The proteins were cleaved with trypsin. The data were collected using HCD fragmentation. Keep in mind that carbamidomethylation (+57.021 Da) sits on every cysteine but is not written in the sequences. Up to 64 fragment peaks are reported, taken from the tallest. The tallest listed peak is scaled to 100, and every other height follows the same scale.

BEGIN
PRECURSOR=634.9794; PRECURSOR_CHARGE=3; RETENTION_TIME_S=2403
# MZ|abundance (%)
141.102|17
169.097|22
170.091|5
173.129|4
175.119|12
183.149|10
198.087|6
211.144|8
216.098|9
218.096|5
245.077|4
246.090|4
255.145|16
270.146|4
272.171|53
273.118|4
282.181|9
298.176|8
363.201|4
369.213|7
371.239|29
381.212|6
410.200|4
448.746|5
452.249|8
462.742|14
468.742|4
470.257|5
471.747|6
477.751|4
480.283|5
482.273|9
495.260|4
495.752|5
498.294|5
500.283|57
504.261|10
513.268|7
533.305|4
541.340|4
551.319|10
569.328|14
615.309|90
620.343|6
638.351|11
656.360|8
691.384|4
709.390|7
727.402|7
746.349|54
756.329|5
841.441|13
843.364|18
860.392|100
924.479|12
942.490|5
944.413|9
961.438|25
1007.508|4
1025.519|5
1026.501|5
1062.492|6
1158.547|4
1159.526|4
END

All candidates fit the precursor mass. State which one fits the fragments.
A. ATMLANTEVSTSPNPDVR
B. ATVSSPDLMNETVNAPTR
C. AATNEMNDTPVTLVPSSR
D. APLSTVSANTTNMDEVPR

D, which is APLSTVSANTTNMDEVPR. Matches among the b and y ions: 1 for A, 1 for B, 1 for C and 18 for D.

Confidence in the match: 0.99
Peak identities:
860.392: y7
615.309: y5
500.283: y4
746.349: y6
272.171: y2
371.239: y3
961.438: y8
169.097: b2
843.364: y7-NH3
141.102: a2
255.145: y2-NH3
569.328: b6
841.441: b9
924.479: b10-H2O
175.119: y1
638.351: b7-H2O
551.319: b6-H2O
183.149: internal PL-CO
282.181: b3
944.413: y8-NH3
216.098: internal NT
482.273: y4-H2O
452.249: b5-H2O
656.360: b7
211.144: internal PL
298.176: internal PLS
727.402: b8
369.213: b4
709.390: b8-H2O
198.087: internal NT-H2O
1062.492: y9
218.096: internal NM-CO
942.490: b10
470.257: b5
498.294: internal PLSTV
1025.519: b11-H2O
1026.501: b11-NH3
246.090: internal NM
245.077: internal DE
273.118: internal SAN